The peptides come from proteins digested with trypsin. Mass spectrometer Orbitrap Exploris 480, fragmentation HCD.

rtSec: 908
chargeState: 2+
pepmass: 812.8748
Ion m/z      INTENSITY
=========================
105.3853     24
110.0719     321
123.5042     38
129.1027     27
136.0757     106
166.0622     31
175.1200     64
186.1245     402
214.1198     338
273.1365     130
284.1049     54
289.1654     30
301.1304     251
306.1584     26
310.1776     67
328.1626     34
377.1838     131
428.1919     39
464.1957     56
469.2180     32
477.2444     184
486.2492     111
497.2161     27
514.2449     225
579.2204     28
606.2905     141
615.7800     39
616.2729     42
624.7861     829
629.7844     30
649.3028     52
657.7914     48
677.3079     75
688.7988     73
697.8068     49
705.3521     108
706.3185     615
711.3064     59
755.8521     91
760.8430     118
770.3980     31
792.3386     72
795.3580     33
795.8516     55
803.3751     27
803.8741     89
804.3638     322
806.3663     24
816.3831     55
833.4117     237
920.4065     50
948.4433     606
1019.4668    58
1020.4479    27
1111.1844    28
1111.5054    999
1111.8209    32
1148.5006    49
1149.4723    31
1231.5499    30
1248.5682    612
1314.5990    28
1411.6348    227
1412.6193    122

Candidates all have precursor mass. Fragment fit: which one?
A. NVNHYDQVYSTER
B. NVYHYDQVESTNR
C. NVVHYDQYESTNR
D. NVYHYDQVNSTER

B (NVYHYDQVESTNR). Matched fragment ions of the b and y series: 7 for A, 21 for B, 10 for C and 18 for D.

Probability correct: 0.99
Ions assigned:
H immonium: 110.0719
Y immonium: 136.0757
y1: 175.1200
a2: 186.1245
b2: 214.1198
internal YH-CO: 273.1365
y2: 289.1654
internal YH: 301.1304
b3: 377.1838
internal YHY: 464.1957
y4: 477.2444
a4: 486.2492
b4-NH3: 497.2161
b4: 514.2449
internal YHYD: 579.2204
y5: 606.2905
y10-H2O²⁺: 615.7800
y10-NH3²⁺: 616.2729
y10²⁺: 624.7861
b5: 677.3079
y11-NH3²⁺: 697.8068
y6: 705.3521
y11²⁺: 706.3185
y12²⁺: 755.8521
b6: 792.3386
p-H2O²⁺: 803.8741
p-NH3²⁺: 804.3638
y7-NH3: 816.3831
y7: 833.4117
b7: 920.4065
y8: 948.4433
b8: 1019.4668
y9: 1111.5054
b9: 1148.5006
y10-NH3: 1231.5499
y10: 1248.5682
y11: 1411.6348